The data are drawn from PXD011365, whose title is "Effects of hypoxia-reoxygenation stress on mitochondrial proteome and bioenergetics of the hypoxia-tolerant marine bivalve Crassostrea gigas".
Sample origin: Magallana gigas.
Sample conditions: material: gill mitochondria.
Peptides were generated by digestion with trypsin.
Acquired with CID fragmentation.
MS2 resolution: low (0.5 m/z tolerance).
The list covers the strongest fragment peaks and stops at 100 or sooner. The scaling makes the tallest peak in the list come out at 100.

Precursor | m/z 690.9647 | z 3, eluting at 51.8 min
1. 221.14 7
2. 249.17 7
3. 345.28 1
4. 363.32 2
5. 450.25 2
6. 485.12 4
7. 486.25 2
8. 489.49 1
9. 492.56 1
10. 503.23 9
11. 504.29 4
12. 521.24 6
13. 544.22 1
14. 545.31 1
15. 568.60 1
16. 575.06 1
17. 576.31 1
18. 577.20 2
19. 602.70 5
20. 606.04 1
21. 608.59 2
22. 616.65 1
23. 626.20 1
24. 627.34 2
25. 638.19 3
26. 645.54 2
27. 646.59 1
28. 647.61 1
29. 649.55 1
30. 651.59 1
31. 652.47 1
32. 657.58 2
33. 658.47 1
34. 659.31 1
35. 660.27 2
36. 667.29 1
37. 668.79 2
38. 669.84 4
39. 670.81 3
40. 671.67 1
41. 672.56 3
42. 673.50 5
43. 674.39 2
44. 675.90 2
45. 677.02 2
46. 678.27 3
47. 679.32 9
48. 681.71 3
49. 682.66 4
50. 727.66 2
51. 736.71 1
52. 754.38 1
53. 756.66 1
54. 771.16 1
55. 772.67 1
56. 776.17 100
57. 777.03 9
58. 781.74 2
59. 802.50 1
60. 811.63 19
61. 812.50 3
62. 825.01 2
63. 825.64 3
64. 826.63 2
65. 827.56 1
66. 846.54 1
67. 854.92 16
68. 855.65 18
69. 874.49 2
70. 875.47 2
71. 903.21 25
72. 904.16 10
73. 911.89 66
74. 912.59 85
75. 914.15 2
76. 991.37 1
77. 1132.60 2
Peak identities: {"a2": 221.14, "b2": 249.17, "b4": 450.25, "b5-H2O": 503.23, "b5": 521.24, "y12++": 776.17, "y13++": 811.63, "y14++": 854.92, "y15-H2O++ or y15-NH3++": 903.21, "y15++": 911.89}
Putative peptide: TFNSAPSDDFYYYSEKH
P(correct): 99%
PTMs: none; Formula: C95H123N21O32; Error: +3.8 ppm; Matched intensity: 51%; Bond coverage: 4 of 16; Precursor neutral mass: 2069.872 Da; Residues the ladder does not order: T1-F2, P6-H17